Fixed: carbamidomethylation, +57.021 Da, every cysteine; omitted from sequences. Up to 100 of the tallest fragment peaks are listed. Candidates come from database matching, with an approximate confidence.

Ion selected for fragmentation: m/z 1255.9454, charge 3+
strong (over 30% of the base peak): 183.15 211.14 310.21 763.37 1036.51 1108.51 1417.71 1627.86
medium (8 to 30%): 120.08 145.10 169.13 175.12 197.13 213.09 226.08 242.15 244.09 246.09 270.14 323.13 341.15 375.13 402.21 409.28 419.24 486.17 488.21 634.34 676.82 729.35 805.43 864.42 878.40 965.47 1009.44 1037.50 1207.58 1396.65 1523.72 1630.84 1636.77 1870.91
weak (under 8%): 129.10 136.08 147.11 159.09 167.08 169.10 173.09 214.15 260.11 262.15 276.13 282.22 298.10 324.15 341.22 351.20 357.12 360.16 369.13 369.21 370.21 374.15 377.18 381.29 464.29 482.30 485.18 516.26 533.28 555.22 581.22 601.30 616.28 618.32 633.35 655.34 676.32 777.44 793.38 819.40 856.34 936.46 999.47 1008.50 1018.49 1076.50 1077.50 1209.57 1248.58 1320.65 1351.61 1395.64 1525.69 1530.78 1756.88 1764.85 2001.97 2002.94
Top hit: TAPVLWHCAPDFQLQMNEPIPLVVMDETNPFR
Match confidence: 99%
Modifications: only the fixed ones
Mass error: -0.3 ppm
Explained intensity: 84%
Species: Proteus mirabilis
Fragment assignments:
- y1 +R, 175.12
- y3 +PF, 419.24
- y4 +N, 533.28
- y5 +T, 634.34
- y6 +E, 763.37
- y7 +D, 878.40
- y8 +M, 1009.44
- y9 +V, 1108.51
- y10 +V, 1207.58
- y11 +L, 1320.65
- y12 +P, 1417.71
- y13 +I, 1530.78
- y14 +P, 1627.86
- y15 +E, 1756.88
- y16 +N, 1870.91
- y17 +M, 2001.97
- b2 +TA, 173.09
- b3 +P, 270.14
- b4 +V, 369.21
- b5 +L, 482.30
- b7 +WH, 805.43
- b8 +C, 965.47
- b9 +A, 1036.51
- b11 +PD, 1248.58
- b12 +F, 1395.64
- b13 +Q, 1523.72
- b14 +L, 1636.77
- b15 +Q, 1764.85
- y3-NH3, 402.21
- y4-NH3, 516.26
- b4-H2O, 351.20
- b5-H2O, 464.29
- b9-H2O, 1018.49
- a2, 145.10
- a3, 242.15
- a4, 341.22
- a7, 777.44
- a9, 1008.50
- int(AP), 169.10
- int(PV-CO), 169.13
- int(PI-CO), 183.15
- int(PV), 197.13
- int(PI), 211.14
- int(PD), 213.09
- int(NE-H2O), 226.08
- int(NE), 244.09
- int(MN), 246.09
- int(QM), 260.11
- int(FQ), 276.13
- int(HC), 298.10
- int(PVL), 310.21
- int(NEP-H2O), 323.13
- int(WH), 324.15
- int(NEP), 341.15
- int(MNE-H2O), 357.12
- int(PDF), 360.16
- int(HCA), 369.13
- int(QLQ), 370.21
- int(QMN), 374.15
- int(MNE), 375.13
- int(PLVV), 409.28
- int(PDFQ), 488.21
- int(WHCA), 555.22
- int(PDFQL), 601.30
- int(PVLWH), 633.35
- int(PLVVMD), 655.34
- int(PVLWHC), 793.38
- immonium F, 120.08
- immonium W, 159.09
- b12 iso1, 1396.65

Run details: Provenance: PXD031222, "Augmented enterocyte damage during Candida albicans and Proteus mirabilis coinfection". The study covers Candida albicans and Proteus mirabilis HI4320. Experimental condition: strain: HI4320; medium: KBM cell culture medium; treatment: none (unconditioned medium); time: 5 h. Digestion: trypsin. Tandem mass spectra were obtained on Q Exactive HF.